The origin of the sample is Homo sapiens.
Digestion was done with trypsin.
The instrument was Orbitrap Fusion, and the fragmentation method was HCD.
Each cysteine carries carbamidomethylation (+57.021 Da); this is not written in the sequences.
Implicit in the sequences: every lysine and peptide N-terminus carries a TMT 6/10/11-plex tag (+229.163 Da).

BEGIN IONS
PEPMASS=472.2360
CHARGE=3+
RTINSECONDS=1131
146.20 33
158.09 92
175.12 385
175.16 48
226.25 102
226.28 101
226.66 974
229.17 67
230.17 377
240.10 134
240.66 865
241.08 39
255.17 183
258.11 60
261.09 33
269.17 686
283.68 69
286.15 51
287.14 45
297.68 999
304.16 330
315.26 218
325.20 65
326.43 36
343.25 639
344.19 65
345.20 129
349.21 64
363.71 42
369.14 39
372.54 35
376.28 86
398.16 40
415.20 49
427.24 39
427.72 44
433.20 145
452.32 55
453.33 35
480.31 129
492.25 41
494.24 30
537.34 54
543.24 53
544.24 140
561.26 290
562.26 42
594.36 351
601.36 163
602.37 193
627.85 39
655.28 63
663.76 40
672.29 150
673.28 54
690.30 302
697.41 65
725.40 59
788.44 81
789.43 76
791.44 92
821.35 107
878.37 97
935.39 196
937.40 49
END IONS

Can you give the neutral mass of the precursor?
Computed: 1413.686 Da. Method: (m/z − 1.00728) × 3.

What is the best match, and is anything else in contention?
LHGGMEQEER 99%

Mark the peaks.
m/z 175.12: y1+ +R
m/z 304.16: y2+ +E
m/z 433.20: y3+ +E
m/z 561.26: y4+ +Q
m/z 690.30: y5+ +E
m/z 821.35: y6+ +M
m/z 878.37: y7+ +G
m/z 935.39: y8+ +G
m/z 343.25: b1+ +L
m/z 480.31: b2+ +H
m/z 240.66: b2++
m/z 537.34: b3+ +G
m/z 269.17: b3++
m/z 594.36: b4+ +G
m/z 297.68: b4++
m/z 725.40: b5+ +M
m/z 427.72: b6++ +E
m/z 158.09: y1-NH3+
m/z 286.15: y2-H2O+
m/z 287.14: y2-NH3+
m/z 415.20: y3-H2O+
m/z 544.24: y4-NH3+
m/z 672.29: y5-H2O+
m/z 673.28: y5-NH3+
m/z 315.26: a1+
m/z 452.32: a2+
m/z 240.10: int EQ-H2O
m/z 258.11: int EQ
m/z 261.09: int ME
m/z 230.17: cleaved tag

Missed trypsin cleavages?
It has none.

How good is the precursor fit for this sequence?
The error is -0.8 ppm, given a calculated m/z of 472.2364.

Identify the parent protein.
ATP-dependent DNA helicase DDX31 (DDX31, Q9H8H2), residues 558 to 567.